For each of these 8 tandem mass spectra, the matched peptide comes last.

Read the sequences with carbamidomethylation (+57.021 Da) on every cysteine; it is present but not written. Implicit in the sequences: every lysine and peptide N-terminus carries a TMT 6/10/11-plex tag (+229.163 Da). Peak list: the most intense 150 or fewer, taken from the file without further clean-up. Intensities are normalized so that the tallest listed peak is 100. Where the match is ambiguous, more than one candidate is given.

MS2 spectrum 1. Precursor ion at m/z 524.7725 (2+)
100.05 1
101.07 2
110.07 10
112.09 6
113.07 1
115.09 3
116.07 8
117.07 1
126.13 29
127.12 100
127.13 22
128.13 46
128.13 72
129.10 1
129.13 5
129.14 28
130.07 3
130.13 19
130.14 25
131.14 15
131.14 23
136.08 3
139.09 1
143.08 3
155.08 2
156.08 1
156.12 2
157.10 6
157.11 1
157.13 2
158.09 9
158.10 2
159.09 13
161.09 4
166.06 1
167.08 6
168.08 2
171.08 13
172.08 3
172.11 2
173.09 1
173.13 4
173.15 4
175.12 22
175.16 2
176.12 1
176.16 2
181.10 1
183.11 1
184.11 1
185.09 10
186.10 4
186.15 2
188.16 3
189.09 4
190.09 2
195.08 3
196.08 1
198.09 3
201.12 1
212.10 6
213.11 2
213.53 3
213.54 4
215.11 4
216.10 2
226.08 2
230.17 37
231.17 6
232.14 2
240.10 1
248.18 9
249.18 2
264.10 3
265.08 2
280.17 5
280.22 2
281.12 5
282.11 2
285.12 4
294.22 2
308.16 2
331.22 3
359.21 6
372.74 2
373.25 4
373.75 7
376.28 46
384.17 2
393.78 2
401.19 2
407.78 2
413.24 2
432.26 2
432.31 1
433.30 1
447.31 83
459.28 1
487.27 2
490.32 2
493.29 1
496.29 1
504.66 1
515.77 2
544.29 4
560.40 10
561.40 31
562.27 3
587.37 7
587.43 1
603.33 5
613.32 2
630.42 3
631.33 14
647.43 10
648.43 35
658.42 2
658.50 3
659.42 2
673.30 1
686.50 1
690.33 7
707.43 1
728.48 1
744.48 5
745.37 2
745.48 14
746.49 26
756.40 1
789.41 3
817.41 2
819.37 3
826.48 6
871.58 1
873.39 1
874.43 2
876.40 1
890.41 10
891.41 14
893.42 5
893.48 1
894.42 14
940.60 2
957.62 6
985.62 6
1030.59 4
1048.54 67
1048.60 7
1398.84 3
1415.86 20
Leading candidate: EQGSWGR (highly likely)
Fragment assignments: 127.12 -> reporter, 128.13 -> reporter, 1048.54 -> prec, 128.13 -> reporter, 230.17 -> intact tag, 126.13 -> reporter, 129.14 -> reporter, 130.14 -> reporter, 131.14 -> reporter, 127.13 -> reporter, 175.12 -> y1, 130.13 -> reporter, 131.14 -> reporter, 631.33 -> b4, 159.09 -> Imm-W, 158.09 -> y1-NH3, 690.33 -> y6, 231.17 -> intact tag M+1, 359.21 -> b1, 112.09 -> Imm-R-NH3, 603.33 -> a4, 129.13 -> reporter, 215.11 -> y2-NH3, 544.29 -> b3, 789.41 -> a5, 331.22 -> a1, 562.27 -> y5, 487.27 -> b2, 817.41 -> b5, 401.19 -> y3-NH3, 515.77 -> prec-H2O^2+, 613.32 -> b4-H2O, 232.14 -> y2, 874.43 -> b6, 101.07 -> Imm-Q, 673.30 -> y6-NH3, 157.11 -> y1-H2O, 176.12 -> y1 M+1, 459.28 -> a2

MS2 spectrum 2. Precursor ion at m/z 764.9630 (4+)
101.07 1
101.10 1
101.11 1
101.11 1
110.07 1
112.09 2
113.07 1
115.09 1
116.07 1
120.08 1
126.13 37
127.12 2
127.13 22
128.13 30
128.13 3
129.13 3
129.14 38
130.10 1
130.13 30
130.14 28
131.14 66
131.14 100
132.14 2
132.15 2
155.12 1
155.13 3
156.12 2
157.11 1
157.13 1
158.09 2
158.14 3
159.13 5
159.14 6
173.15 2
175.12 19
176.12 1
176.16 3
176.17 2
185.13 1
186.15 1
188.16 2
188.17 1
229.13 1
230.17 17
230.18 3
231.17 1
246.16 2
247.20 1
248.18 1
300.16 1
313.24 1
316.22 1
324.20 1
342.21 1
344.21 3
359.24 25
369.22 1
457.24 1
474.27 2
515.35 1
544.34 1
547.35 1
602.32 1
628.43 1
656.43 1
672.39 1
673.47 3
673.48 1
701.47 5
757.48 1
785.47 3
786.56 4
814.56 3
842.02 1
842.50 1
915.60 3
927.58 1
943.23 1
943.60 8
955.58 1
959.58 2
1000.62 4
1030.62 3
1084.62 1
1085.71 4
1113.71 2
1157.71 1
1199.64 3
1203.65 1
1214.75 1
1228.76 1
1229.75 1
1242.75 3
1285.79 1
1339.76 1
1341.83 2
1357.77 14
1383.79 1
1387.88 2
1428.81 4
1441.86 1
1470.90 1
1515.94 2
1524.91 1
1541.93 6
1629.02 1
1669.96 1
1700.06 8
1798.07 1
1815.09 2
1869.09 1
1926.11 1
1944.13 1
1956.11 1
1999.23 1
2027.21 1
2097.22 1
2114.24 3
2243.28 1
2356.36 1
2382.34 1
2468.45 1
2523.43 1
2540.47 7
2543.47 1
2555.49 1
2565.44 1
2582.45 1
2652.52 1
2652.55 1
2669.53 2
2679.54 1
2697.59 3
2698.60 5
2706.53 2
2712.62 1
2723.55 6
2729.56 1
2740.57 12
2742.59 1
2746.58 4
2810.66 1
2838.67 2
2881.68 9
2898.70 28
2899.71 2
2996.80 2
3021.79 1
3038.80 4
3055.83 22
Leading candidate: NKLEGLEDALQKAKQDLAR (almost certain)
Fragment assignments: 131.14 -> reporter, 131.14 -> reporter, 129.14 -> reporter, 126.13 -> reporter, 130.13 -> reporter, 128.13 -> reporter, 130.14 -> reporter, 359.24 -> y3, 127.13 -> reporter, 175.12 -> y1, 230.17 -> intact tag, 1357.77 -> b8, 1700.06 -> y11, 943.60 -> b4, 701.47 -> b2, 1428.81 -> b9, 1000.62 -> b5, 786.56 -> a3, 1085.71 -> a6, 673.47 -> a2, 2114.24 -> y15, 915.60 -> a4, 814.56 -> b3, 128.13 -> reporter, 344.21 -> b1, 1030.62 -> y7, 1242.75 -> b7, 129.13 -> reporter, 246.16 -> y2, 132.15 -> reporter M+1, 158.09 -> y1-NH3, 132.14 -> reporter M+1, 1113.71 -> b6, 127.12 -> reporter, 1815.09 -> y12, 474.27 -> y4, 1387.88 -> y8, 959.58 -> y6, 1515.94 -> y9, 112.09 -> Imm-R-NH3, 602.32 -> y5, 2027.21 -> b12, 2243.28 -> y16, 229.13 -> y2-NH3, 1944.13 -> y13, 231.17 -> intact tag M+1, 316.22 -> a1, 2356.36 -> y17, 1214.75 -> a7, 1669.96 -> b11, 342.21 -> y3-NH3, 157.11 -> y1-H2O, 176.12 -> y1 M+1, 157.13 -> AL-CO internal, 457.24 -> y4-NH3, 1629.02 -> y10, 185.13 -> AL internal, 672.39 -> AKQD internal, 1441.86 -> b18^2+, 1339.76 -> b8-H2O, 2097.22 -> y15-NH3, 300.16 -> LEG internal, 1798.07 -> y12-NH3, 842.02 -> y11-NH3^2+, 101.07 -> Imm-Q, 1926.11 -> y13-H2O

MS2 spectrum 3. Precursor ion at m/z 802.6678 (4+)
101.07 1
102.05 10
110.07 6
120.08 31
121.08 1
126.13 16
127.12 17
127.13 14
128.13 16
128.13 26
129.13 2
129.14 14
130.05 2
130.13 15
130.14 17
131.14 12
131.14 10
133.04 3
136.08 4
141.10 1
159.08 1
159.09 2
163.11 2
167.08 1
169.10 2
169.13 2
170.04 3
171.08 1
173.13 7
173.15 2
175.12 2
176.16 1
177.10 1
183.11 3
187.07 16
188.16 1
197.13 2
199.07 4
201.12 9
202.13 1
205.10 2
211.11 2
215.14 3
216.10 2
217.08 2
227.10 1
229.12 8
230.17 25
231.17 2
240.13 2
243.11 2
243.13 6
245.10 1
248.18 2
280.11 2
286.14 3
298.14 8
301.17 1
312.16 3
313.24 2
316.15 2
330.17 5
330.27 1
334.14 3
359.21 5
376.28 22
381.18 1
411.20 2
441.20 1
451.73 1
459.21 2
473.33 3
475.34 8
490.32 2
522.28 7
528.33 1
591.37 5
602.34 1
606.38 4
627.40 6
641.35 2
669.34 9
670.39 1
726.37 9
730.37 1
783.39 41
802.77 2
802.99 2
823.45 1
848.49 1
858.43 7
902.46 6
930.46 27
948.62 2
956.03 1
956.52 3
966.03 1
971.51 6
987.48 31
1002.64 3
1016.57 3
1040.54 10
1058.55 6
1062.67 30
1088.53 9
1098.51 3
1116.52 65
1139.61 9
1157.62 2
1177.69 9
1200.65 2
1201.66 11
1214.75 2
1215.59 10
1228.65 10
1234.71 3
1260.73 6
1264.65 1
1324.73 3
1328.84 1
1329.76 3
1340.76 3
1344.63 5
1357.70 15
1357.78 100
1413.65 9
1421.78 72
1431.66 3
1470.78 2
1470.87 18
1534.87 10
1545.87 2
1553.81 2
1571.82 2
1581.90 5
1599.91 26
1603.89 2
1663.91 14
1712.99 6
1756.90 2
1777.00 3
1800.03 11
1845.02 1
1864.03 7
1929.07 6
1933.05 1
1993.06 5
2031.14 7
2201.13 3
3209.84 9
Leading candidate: EYFGGFGEVESIELPM(ox)DNKTNK (almost certain)
Fragment assignments: 1357.78 -> y8-CH4SO, 1421.78 -> y8, 1116.52 -> b8, 783.39 -> b5, 987.48 -> b7, 120.08 -> Imm-F, 1062.67 -> y5, 930.46 -> b6, 1599.91 -> y10-CH4SO, 128.13 -> reporter, 230.17 -> intact tag, 376.28 -> y1, 1470.87 -> y9-CH4SO, 127.12 -> reporter, 130.14 -> reporter, 128.13 -> reporter, 187.07 -> GE internal, 126.13 -> reporter, 130.13 -> reporter, 1663.91 -> y10, 129.14 -> reporter, 127.13 -> reporter, 131.14 -> reporter, 1800.03 -> y12-CH4SO, 131.14 -> reporter, 1534.87 -> y9, 1215.59 -> b9, 102.05 -> Imm-E, 1413.65 -> b11-H2O, 1139.61 -> y16^2+, 1177.69 -> y6, 726.37 -> b4, 201.12 -> SI internal, 669.34 -> b3, 1088.53 -> a8, 229.12 -> EV internal, 298.14 -> VES-H2O internal, 522.28 -> b2, 173.13 -> SI-CO internal, 1864.03 -> y12, 902.46 -> a6, 243.13 -> IE internal, 1712.99 -> y11-CH4SO, 1929.07 -> y13-CH4SO, 1260.73 -> y7-CH4SO, 330.17 -> ESI internal, 359.21 -> b1, 591.37 -> y3, 1344.63 -> b10, 1993.06 -> y13, 136.08 -> Imm-Y, 199.07 -> ES-H2O internal, 215.14 -> IE-CO internal, 286.14 -> GEV internal, 312.16 -> ESI-H2O internal, 1431.66 -> b11, 1324.73 -> y7, 1098.51 -> b8-H2O, 183.11 -> SI-H2O internal, 1777.00 -> y11, 334.14 -> FGE internal, 948.62 -> y4, 490.32 -> y2, 205.10 -> FG internal, 641.35 -> a3, 459.21 -> ESIE internal, 316.15 -> VES internal, 216.10 -> TN internal, 211.11 -> EV-H2O internal, 217.08 -> ES internal, 231.17 -> intact tag M+1, 129.13 -> reporter, 159.08 -> GE-CO internal, 177.10 -> FG-CO internal, 121.08 -> Imm-F M+1, 245.10 -> PM(ox) internal, 202.13 -> SI internal M+1, 823.45 -> y10-H2O^2+

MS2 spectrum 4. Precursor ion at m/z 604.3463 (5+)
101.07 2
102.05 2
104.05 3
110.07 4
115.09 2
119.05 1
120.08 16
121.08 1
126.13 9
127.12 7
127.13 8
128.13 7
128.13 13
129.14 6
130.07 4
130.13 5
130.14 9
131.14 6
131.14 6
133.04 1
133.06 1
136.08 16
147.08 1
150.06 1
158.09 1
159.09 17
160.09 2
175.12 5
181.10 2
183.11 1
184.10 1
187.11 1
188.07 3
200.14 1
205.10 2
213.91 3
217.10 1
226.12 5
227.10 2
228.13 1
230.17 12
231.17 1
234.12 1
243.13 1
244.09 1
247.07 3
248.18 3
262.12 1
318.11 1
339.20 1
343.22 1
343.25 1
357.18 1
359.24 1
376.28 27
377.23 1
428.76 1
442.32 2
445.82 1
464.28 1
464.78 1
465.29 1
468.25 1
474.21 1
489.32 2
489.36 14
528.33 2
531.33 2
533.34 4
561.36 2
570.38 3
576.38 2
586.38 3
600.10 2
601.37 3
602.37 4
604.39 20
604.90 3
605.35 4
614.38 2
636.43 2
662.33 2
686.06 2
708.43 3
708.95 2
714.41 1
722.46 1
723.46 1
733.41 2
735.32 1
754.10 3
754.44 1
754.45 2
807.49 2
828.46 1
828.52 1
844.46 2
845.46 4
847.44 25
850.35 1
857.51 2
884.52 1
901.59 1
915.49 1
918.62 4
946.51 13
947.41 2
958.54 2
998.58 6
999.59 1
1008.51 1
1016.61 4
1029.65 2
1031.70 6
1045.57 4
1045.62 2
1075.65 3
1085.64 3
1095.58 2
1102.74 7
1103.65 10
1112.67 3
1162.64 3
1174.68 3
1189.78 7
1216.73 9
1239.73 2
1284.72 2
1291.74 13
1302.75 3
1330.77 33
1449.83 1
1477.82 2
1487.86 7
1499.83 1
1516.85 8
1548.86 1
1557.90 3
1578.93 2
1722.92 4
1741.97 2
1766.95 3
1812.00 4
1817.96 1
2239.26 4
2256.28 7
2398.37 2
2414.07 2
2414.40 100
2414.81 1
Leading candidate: KVNESSLNWPQLENIGNFIK (almost certain)
Fragment assignments: 1330.77 -> b8, 376.28 -> y1, 159.09 -> Imm-W, 120.08 -> Imm-F, 489.36 -> y2, 128.13 -> reporter, 230.17 -> intact tag, 1103.65 -> b6, 130.14 -> reporter, 126.13 -> reporter, 1216.73 -> b7, 127.13 -> reporter, 1516.85 -> b9, 127.12 -> reporter, 128.13 -> reporter, 131.14 -> reporter, 131.14 -> reporter, 129.14 -> reporter, 130.13 -> reporter, 1016.61 -> b5, 1085.64 -> b6-H2O, 1075.65 -> a6, 636.43 -> y3, 807.49 -> y5, 160.09 -> Imm-W M+1, 101.07 -> Imm-Q, 102.05 -> Imm-E, 1741.97 -> b11, 357.18 -> LEN internal, 339.20 -> PQL internal, 465.29 -> b4^2+, 468.25 -> PQLE internal, 1499.83 -> b9-NH3, 231.17 -> intact tag M+1, 121.08 -> Imm-F M+1

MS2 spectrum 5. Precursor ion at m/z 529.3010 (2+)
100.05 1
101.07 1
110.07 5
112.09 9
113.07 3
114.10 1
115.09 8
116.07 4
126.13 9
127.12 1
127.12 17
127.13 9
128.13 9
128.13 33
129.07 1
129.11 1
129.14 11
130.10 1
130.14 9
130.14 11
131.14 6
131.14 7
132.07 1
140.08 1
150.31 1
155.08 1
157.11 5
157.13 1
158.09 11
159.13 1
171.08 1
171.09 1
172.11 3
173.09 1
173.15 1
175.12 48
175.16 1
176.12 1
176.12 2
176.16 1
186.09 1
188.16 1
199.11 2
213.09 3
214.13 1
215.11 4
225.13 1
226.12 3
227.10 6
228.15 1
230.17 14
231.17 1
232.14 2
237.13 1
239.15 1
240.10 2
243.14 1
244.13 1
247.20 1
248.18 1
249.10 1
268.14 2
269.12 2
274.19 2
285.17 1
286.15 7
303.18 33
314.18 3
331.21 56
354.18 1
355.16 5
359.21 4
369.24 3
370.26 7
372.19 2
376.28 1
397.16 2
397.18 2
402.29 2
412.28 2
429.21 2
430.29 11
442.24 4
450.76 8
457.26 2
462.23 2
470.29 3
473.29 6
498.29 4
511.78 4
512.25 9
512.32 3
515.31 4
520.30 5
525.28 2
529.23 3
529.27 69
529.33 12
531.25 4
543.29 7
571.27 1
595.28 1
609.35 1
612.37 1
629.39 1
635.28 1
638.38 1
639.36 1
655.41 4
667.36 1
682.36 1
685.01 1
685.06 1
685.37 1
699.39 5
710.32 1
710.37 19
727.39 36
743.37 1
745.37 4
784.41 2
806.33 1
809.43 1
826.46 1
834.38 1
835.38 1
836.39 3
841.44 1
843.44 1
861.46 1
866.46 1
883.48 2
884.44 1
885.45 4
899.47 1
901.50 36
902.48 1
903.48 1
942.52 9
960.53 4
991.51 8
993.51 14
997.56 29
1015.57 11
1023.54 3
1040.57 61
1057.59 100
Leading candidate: ERPDVGR (almost certain)
Fragment assignments: 1057.59 -> prec, 331.21 -> y3, 175.12 -> y1, 727.39 -> b4, 128.13 -> reporter, 710.37 -> b4-NH3, 127.12 -> reporter, 230.17 -> intact tag, 158.09 -> y1-NH3, 130.14 -> reporter, 129.14 -> reporter, 128.13 -> reporter, 126.13 -> reporter, 112.09 -> Imm-R-NH3, 127.13 -> reporter, 130.14 -> reporter, 131.14 -> reporter, 543.29 -> y5, 131.14 -> reporter, 157.11 -> y1-H2O, 699.39 -> y6, 520.30 -> prec-H2O^2+, 359.21 -> b1, 498.29 -> b2-NH3, 215.11 -> y2-NH3, 442.24 -> b6^2+, 515.31 -> b2, 314.18 -> y3-NH3, 176.12 -> y1 M+1, 429.21 -> y4-NH3, 232.14 -> y2, 883.48 -> b6, 525.28 -> y5-H2O, 809.43 -> b5-NH3, 866.46 -> b6-NH3, 612.37 -> b3, 682.36 -> y6-NH3, 231.17 -> intact tag M+1, 129.11 -> Imm-R, 214.13 -> y2-H2O, 826.46 -> b5, 127.12 -> reporter

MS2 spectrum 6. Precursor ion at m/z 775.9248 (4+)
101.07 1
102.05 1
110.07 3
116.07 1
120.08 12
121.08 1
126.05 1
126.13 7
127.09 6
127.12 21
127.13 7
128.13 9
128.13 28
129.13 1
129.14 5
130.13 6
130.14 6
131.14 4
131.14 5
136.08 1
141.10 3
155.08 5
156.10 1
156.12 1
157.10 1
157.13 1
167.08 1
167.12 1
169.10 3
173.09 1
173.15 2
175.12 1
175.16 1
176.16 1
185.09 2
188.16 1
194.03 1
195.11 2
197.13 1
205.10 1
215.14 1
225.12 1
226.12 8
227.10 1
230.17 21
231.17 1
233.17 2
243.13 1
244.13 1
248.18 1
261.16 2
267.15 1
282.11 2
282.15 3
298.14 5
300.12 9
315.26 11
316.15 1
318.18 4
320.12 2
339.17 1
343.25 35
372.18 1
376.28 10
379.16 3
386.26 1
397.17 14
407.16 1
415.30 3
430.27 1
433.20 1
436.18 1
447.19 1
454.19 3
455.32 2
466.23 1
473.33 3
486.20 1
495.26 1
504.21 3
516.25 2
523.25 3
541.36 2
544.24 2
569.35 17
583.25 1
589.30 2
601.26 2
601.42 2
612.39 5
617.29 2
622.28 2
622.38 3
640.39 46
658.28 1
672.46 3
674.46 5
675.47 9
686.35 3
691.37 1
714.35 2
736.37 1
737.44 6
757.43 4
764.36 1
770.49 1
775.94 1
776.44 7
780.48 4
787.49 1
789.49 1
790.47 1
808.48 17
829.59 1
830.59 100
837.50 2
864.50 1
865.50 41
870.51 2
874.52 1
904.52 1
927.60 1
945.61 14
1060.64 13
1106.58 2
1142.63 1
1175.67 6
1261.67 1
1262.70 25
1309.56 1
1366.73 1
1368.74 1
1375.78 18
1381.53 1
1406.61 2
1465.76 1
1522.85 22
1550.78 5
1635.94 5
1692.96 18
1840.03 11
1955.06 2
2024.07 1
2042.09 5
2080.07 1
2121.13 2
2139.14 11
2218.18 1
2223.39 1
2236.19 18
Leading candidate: IPEAPAGPPSDFGLFLSDDDPKK (almost certain)
Fragment assignments: 830.59 -> y3, 640.39 -> b4, 865.50 -> b7, 343.25 -> b1, 128.13 -> reporter, 1262.70 -> y7, 1522.85 -> y9, 230.17 -> intact tag, 127.12 -> reporter, 1692.96 -> y11, 2236.19 -> y16, 1375.78 -> y8, 569.35 -> b3, 808.48 -> b6, 945.61 -> y4, 397.17 -> PPSD internal, 1060.64 -> y5, 120.08 -> Imm-F, 2139.14 -> y15, 315.26 -> a1, 1840.03 -> y12, 376.28 -> y1, 128.13 -> reporter, 300.12 -> PSD internal, 226.12 -> PAG internal, 127.13 -> reporter, 126.13 -> reporter, 737.44 -> b5, 127.09 -> GP-CO internal, 1175.67 -> y6, 130.14 -> reporter, 130.13 -> reporter, 129.14 -> reporter, 131.14 -> reporter, 298.14 -> PEA internal, 155.08 -> GP internal, 612.39 -> a4, 1635.94 -> y10, 2042.09 -> y14, 780.48 -> a6, 318.18 -> FGL internal, 131.14 -> reporter, 169.10 -> AP internal, 622.38 -> b4-H2O, 523.25 -> PEAPAG internal, 282.15 -> PPS internal, 141.10 -> AP-CO internal, 504.21 -> PSDFG internal, 282.11 -> PSD-H2O internal, 455.32 -> PK internal, 1955.06 -> y13, 233.17 -> LF-CO internal, 837.50 -> a7, 601.26 -> PPSDFG internal, 541.36 -> a3, 617.29 -> PSDFGL internal, 195.11 -> PP internal, 320.12 -> DFG internal, 544.24 -> PPSDF internal, 261.16 -> LF internal, 185.09 -> PS internal, 2121.13 -> y15-H2O, 227.10 -> PE internal, 231.17 -> intact tag M+1, 2218.18 -> y16-H2O, 1261.67 -> b11, 466.23 -> PEAPA internal, 2024.07 -> y14-H2O, 447.19 -> PSDF internal, 407.16 -> SDFG internal, 167.12 -> PP-CO internal, 157.10 -> PS-CO internal, 102.05 -> Imm-E, 433.20 -> DFGL internal, 205.10 -> FG internal, 927.60 -> y4-H2O, 121.08 -> Imm-F M+1, 339.17 -> GPPS internal, 790.47 -> b6-H2O, 129.13 -> reporter, 1465.76 -> b13, 167.08 -> PS-H2O internal

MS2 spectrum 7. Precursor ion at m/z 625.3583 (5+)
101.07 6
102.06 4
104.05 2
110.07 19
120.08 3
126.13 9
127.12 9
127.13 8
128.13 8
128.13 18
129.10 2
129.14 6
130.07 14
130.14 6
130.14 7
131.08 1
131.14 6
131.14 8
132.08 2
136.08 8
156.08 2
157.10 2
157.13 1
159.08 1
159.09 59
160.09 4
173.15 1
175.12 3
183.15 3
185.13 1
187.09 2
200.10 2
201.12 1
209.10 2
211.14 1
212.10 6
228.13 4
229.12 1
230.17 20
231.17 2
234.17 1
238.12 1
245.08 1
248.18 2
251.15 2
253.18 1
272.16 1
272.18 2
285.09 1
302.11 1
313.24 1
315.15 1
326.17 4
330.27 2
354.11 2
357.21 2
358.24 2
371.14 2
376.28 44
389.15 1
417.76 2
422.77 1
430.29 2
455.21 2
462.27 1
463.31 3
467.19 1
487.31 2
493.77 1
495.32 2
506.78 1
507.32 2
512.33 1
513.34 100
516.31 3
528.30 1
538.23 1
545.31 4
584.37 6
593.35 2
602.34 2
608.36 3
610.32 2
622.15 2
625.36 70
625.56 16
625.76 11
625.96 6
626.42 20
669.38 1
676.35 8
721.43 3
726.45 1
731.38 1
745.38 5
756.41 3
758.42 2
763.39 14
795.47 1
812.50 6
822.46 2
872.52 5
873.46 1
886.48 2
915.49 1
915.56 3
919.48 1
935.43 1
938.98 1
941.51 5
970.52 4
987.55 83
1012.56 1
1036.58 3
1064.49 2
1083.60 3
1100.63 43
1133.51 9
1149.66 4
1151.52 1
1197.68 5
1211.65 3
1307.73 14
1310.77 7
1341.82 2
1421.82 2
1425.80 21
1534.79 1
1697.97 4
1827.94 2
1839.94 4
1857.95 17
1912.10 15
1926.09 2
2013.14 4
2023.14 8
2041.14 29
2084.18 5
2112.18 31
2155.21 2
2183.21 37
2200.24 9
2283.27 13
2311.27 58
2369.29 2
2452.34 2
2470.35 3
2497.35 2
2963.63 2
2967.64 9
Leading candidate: RFPLEDIPLDEKEAAQWLHK (almost certain)
Fragment assignments: 513.34 -> y2, 987.55 -> b6, 625.36 -> prec^5+, 159.09 -> Imm-W, 2311.27 -> b16, 376.28 -> y1, 1100.63 -> b7, 2183.21 -> b15, 2112.18 -> b14, 2041.14 -> b13, 1425.80 -> b10, 230.17 -> intact tag, 110.07 -> Imm-H, 128.13 -> reporter, 625.56 -> prec^5+ M+1, 1912.10 -> b12, 2283.27 -> a16, 625.76 -> prec^5+ M+2, 127.12 -> reporter, 126.13 -> reporter, 127.13 -> reporter, 128.13 -> reporter, 131.14 -> reporter, 2023.14 -> y13, 1310.77 -> b9, 130.14 -> reporter, 129.14 -> reporter, 101.07 -> Imm-Q, 625.96 -> prec^5+ M+3, 131.14 -> reporter, 130.14 -> reporter, 812.50 -> y4, 1197.68 -> b8, 941.51 -> PLDEKE internal, 2084.18 -> a14, 872.52 -> b5, 160.09 -> Imm-W M+1, 1697.97 -> y10, 326.17 -> DIP internal, 970.52 -> b6-NH3, 2013.14 -> a13, 102.06 -> Imm-E, 120.08 -> Imm-F, 1083.60 -> b7-NH3, 183.15 -> PL-CO internal, 516.31 -> b2-NH3, 2497.35 -> b17, 487.31 -> EK internal, 231.17 -> intact tag M+1, 602.34 -> DEK internal, 251.15 -> LH internal, 200.10 -> AQ internal, 2155.21 -> a15, 1926.09 -> y12, 495.32 -> y2-H2O, 455.21 -> PLED internal, 211.14 -> PL internal, 795.47 -> y4-NH3, 315.15 -> QW internal, 201.12 -> DI-CO internal, 1012.56 -> b13-NH3^2+, 726.45 -> b4-NH3, 245.08 -> ED internal, 229.12 -> DI internal, 462.27 -> y5-NH3^2+, 731.38 -> DEKE internal

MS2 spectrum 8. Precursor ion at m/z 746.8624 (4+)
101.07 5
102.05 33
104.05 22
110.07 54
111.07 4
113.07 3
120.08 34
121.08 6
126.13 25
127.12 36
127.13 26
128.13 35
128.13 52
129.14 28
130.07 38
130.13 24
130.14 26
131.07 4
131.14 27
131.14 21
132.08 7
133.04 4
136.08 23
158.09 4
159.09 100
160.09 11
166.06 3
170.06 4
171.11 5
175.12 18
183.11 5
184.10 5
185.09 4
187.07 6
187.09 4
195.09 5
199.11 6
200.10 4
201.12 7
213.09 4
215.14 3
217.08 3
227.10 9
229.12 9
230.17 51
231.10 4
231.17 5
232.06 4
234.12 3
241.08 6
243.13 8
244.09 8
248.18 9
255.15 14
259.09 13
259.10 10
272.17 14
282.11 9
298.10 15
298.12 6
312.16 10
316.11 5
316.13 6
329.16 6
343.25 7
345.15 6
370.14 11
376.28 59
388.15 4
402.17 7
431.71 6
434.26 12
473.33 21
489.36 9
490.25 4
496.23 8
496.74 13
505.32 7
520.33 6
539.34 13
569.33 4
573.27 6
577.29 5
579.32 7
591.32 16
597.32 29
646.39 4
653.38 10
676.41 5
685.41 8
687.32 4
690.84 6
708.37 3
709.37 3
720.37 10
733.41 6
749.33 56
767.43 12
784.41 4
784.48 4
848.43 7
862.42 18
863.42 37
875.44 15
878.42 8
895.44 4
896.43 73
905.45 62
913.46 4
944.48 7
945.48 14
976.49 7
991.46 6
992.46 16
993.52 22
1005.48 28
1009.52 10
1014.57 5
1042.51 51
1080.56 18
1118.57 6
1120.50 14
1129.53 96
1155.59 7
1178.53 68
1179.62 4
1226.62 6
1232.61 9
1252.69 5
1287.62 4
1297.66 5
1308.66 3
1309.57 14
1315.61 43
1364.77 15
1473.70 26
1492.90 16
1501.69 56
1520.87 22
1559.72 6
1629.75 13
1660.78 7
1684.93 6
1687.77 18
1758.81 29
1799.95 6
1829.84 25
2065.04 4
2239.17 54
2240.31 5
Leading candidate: RDGPEETDWWWAALHGQEGYVPR (almost certain)
Fragment assignments: 159.09 -> Imm-W, 1129.53 -> b8, 896.43 -> b6-NH3, 905.45 -> y8, 1501.69 -> b10, 110.07 -> Imm-H, 128.13 -> reporter, 230.17 -> intact tag, 1042.51 -> y9, 1315.61 -> b9, 127.12 -> reporter, 128.13 -> reporter, 102.05 -> Imm-E, 1758.81 -> b12, 129.14 -> reporter, 131.14 -> reporter, 130.14 -> reporter, 127.13 -> reporter, 1473.70 -> a10, 1829.84 -> b13, 126.13 -> reporter, 130.13 -> reporter, 136.08 -> Imm-Y, 131.14 -> reporter, 175.12 -> y1, 1687.77 -> b11, 591.32 -> y5, 272.17 -> y2, 255.15 -> y2-NH3, 160.09 -> Imm-W M+1, 720.37 -> y6, 848.43 -> y7, 1155.59 -> y10, 1226.62 -> y11, 329.16 -> WAA internal, 101.07 -> Imm-Q, 1297.66 -> y12, 231.17 -> intact tag M+1, 784.41 -> b5, 158.09 -> y1-NH3, 913.46 -> b6, 111.07 -> Imm-H M+1, 1287.62 -> a9

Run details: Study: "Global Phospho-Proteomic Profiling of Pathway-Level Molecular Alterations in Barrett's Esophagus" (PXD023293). The specimen is from Homo sapiens. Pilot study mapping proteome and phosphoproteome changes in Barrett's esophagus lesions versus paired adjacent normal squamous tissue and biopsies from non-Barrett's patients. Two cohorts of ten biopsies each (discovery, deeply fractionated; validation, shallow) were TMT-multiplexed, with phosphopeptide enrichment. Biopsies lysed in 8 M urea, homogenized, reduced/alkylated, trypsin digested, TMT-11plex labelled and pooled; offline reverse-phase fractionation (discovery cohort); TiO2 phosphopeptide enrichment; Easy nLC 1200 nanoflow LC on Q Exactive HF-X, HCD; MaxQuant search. Peptides were generated by digestion with trypsin. Spectra were acquired on Q Exactive HF-X. The peak lists were processed by MaxQuant, which moves fragments of known charge to their 1+ m/z.